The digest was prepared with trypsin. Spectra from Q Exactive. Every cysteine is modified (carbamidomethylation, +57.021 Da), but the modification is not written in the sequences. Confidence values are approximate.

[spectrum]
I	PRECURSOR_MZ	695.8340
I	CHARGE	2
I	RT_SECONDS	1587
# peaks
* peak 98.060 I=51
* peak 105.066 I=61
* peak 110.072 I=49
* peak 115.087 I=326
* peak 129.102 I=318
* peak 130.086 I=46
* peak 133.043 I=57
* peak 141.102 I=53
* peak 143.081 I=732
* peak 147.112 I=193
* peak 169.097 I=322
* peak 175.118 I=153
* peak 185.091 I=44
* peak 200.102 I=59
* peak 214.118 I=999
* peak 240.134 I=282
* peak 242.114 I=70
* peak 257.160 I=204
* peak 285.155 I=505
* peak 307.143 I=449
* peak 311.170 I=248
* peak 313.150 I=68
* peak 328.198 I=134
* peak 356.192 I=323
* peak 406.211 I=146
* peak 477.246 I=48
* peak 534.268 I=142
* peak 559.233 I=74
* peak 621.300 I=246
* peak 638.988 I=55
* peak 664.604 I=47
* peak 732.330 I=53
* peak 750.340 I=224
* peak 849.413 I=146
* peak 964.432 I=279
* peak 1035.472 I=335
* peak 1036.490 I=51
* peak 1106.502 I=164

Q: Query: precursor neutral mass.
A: Taking the proton mass 1.00728 off the m/z and then multiplying by 2 gives 1389.653 Da.

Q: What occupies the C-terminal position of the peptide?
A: Lysine, K.

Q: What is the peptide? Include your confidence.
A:
* AAAAAADVESGAVCK, probability 0.99

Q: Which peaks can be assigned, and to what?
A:
* 115.09 = a2
* 129.10 = y1-H2O
* 130.09 = y1-NH3
* 133.04 = immonium C(cam)
* 143.08 = b2
* 147.11 = y1
* 214.12 = b3
* 257.16 = a4
* 285.16 = b4
* 307.14 = y2
* 328.20 = a5
* 356.19 = b5
* 406.21 = y3
* 477.25 = y4
* 534.27 = y5
* 621.30 = y6
* 732.33 = y7-H2O
* 750.34 = y7
* 849.41 = y8
* 964.43 = y9
* 1035.47 = y10
* 1106.50 = y11

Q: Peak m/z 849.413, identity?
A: Ion: y8. m/z: 849.413. Corresponds to the last 8 residues (VESGAVCK), charge 1+.